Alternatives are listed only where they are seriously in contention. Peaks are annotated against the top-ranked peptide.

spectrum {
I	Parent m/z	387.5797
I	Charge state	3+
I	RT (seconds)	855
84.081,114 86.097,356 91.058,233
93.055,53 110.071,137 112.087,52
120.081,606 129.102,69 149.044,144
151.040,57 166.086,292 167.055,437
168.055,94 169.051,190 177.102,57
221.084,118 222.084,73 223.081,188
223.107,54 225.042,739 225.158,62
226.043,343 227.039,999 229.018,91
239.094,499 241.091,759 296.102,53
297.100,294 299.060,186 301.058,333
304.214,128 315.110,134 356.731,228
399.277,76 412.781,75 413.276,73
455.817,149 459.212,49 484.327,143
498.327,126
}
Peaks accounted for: 166.086 = y1 +F, 223.107 = y2 +G, 356.731 = b6²⁺, 413.276 = b7²⁺ +I, 498.327 = b9²⁺ +IG, 84.081 = Imm-K-NH3, 86.097 = Imm-L/I, 112.087 = Imm-R-NH3, 120.081 = Imm-F
Best hit: GRKITRIIGF
Reliability: high
Other contenders: none close
Elemental formula: C53H93N17O12
Monoisotopic mass: 1159.7190 Da
Precursor error: -1.5 ppm
Explained intensity: 21%
Bonds covered: 4 of 9
Organism: Homo sapiens
Observed mass: 1159.717 Da
Residues whose order the peaks leave open: G1-R6

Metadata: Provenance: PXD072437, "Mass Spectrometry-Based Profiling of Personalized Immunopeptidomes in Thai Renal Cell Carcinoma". The sample originates from Homo sapiens. Experimental condition: material: kidney tumour tissue; clinical group: renal cell carcinoma; extract: HLA class I immunopeptides (W6/32 immunoprecipitation); fraction: 4. The peptides were not produced by a protease digestion step. MS used: Q Exactive HF.